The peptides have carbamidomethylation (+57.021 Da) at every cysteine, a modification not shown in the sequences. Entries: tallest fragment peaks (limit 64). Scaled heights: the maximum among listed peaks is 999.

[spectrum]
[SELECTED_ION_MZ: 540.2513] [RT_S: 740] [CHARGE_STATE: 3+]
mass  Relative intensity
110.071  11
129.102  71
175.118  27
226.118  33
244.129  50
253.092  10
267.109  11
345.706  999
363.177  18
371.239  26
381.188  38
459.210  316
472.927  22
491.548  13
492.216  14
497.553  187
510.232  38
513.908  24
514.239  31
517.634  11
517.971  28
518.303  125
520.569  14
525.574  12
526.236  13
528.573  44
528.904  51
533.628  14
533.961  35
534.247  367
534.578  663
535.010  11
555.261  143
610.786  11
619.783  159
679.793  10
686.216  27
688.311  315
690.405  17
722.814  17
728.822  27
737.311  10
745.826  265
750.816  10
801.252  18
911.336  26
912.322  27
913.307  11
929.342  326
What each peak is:
110.071  imm H
175.118  y1
226.118  b2-H2O
244.129  b2
253.092  internal DH
267.109  internal HE
345.706  y5++
363.177  b3-H2O
371.239  y3
381.188  b3
459.210  y11+++
492.216  b4-H2O
497.553  y12+++
510.232  b4
534.247  parent-H2O+++
534.578  parent-NH3+++
555.261  y9++
619.783  y10++
679.793  y11-NH3++
688.311  y11++
690.405  y5
722.814  b12++
737.311  y12-NH3++
745.826  y12++
911.336  b8-H2O
912.322  b8-NH3
929.342  b8
Potential peptides:
1. KDHEGSCDYRPVR [almost certain]
Formula: C66H103N23O23S; Mass error: +0.2 ppm; Intensity explained: 87%; Observed mass: 1617.732 Da

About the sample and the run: Sample details: run type: standard. Ions fragmented via HCD. Sample: chemically synthesised peptides.